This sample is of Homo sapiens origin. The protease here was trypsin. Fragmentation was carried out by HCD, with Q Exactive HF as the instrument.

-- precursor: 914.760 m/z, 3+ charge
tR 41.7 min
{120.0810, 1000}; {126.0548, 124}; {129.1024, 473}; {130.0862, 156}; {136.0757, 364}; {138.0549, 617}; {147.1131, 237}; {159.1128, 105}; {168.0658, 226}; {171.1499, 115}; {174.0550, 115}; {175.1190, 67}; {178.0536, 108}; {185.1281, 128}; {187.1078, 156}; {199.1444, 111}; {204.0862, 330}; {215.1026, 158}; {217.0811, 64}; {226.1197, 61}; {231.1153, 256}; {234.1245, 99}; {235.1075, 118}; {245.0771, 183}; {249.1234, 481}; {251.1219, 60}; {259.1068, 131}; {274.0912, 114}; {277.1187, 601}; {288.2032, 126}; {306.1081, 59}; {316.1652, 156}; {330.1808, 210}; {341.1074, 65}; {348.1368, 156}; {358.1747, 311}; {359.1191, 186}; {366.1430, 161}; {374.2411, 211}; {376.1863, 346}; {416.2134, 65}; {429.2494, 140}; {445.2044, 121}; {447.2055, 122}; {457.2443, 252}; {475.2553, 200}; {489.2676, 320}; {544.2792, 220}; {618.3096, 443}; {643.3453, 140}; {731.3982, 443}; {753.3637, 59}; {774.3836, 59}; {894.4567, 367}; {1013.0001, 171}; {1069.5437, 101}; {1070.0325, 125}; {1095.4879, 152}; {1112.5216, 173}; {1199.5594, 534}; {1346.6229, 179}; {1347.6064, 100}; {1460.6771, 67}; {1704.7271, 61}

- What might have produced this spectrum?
  EFVVMFSVVDENFSW[Dioxidation]YLEDNIK
Confidence in the match: high, 90%
Also possible: n/a

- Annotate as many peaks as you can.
  147.1131  y1
374.2411  y3
489.2676  y4
618.3096  y5
731.3982  y6
894.4567  y7
1112.5216  y8
1199.5594  y9
1346.6229  y10
1460.6771  y11
1704.7271  y13
277.1187  b2
376.1863  b3
475.2553  b4
753.3637  b6
129.1024  y1-H2O
130.0862  y1-NH3
259.1068  b2-H2O
358.1747  b3-H2O
457.2443  b4-H2O
249.1234  a2
159.1128  int SV-CO
171.1499  int VV-CO
187.1078  int SV
199.1444  int VV
215.1026  int VD
217.0811  int DE-CO
231.1153  int VM
235.1075  int FS
245.0771  int DE
306.1081  int SW[Dioxidation]
341.1074  int DEN-H2O
359.1191  int DEN
120.0810  imm F
136.0757  imm Y